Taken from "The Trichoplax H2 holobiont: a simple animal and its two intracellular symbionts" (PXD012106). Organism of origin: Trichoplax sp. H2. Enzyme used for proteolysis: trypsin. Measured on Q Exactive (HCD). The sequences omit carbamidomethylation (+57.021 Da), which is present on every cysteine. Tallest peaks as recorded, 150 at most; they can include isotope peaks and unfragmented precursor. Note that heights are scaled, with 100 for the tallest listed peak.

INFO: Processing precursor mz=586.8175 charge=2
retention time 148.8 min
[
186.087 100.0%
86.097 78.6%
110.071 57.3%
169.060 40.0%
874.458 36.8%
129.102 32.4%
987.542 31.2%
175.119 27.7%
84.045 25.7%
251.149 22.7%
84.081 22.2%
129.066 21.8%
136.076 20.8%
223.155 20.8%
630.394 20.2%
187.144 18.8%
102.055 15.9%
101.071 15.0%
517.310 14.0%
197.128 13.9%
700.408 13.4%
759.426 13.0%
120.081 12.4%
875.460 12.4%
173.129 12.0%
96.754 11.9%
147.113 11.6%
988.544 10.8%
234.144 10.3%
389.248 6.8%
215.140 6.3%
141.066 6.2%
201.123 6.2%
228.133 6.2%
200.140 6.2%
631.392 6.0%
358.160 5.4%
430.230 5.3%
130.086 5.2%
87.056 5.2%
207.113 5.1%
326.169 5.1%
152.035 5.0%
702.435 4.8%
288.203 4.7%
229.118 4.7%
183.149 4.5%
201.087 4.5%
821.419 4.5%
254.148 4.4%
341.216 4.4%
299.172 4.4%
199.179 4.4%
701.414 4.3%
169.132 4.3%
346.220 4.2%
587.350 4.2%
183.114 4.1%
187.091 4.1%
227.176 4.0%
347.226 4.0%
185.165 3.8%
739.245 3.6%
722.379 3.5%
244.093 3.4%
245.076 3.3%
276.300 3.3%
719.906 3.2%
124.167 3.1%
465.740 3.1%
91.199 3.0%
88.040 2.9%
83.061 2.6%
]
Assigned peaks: 175.119 y(1), 288.203 y(2), 389.248 y(3), 517.310 y(4), 630.394 y(5), 759.426 y(6), 874.458 y(7), 987.542 y(8), 186.087 b(2), 299.172 b(3), 169.060 b(2)-17, 187.144 int(TL-28), 197.128 int(TL-18), 201.123 int(ID-28), 215.140 int(TL), 229.118 int(ID), 245.076 int(DE), 358.160 int(IDE), 84.045 E-18 immonium, 86.097 L/I immonium, 88.040 D immonium, 101.071 Q immonium, 102.055 E immonium, 187.091 b(2)+i, 631.392 y(5)+i, 875.460 y(7)+i, 988.544 y(8)+i
Possible sequences:
1) GQIDELQTLR [firm, 99%]
Molecular formula: C49H85N15O18 | Precursor error: +0.6 ppm | Intensity explained: 56% | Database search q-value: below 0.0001 | From protein: BRO1 domain-containing protein (TRIADDRAFT_38299, B3S8N5) | Measured neutral mass: 1171.620 Da